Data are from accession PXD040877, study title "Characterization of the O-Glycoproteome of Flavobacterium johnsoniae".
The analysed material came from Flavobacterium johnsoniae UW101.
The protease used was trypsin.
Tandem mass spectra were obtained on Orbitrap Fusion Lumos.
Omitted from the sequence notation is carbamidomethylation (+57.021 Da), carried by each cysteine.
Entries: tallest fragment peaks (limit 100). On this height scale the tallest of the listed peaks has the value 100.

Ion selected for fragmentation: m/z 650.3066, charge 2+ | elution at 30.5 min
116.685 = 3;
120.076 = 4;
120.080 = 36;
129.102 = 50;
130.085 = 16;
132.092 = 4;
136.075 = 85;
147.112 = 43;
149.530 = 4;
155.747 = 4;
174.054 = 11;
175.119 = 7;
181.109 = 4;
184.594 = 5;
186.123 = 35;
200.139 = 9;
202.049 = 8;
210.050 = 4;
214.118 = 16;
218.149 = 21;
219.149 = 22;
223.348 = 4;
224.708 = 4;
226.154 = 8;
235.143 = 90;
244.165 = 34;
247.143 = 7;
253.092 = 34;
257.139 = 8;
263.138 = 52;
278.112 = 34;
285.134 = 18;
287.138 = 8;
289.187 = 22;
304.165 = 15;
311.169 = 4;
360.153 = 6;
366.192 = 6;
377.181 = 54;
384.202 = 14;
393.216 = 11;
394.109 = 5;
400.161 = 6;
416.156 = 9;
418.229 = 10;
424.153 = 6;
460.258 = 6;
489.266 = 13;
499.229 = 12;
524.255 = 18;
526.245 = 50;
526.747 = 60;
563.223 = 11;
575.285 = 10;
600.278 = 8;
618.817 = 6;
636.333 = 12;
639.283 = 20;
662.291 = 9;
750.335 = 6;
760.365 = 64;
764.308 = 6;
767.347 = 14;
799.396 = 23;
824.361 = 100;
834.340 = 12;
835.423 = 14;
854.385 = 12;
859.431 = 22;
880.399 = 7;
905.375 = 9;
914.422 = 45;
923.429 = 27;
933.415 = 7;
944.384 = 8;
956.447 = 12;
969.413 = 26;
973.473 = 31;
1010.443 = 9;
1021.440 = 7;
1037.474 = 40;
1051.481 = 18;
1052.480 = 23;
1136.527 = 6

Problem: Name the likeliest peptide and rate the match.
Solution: VYNVGQDMM(ox)VK (0.90); VYNVGQDM(ox)MVK (0.05)

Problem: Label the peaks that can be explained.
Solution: y7 at 824.36, a2 at 235.14, imm. Y at 136.08, y7-CH4SO at 760.37, b3 at 377.18, b2 at 263.14, y1-H2O at 129.10, y1 at 147.11, y9 at 1037.47, y9-CH4SO at 973.47, y8 at 923.43, y8-CH4SO at 859.43, y5 at 639.28, y4 at 524.26, y1-NH3 at 130.09, y6 at 767.35, y3 at 393.22, y5-CH4SO at 575.29, b3-NH3 at 360.15, y4-CH4SO at 460.26, int. DMM(ox) at 394.11
Probable second peptide in the scan: VFHDYFAEAAK [z=2] - y2 at 218.15, b2 at 247.14, y3 at 289.19, b3 at 384.20, y4 at 418.23, y5 at 489.27, b4 at 499.23, y6 at 636.33, b5 at 662.29, y7 at 799.40, b7 at 880.40, y8 at 914.42, y9 at 1051.48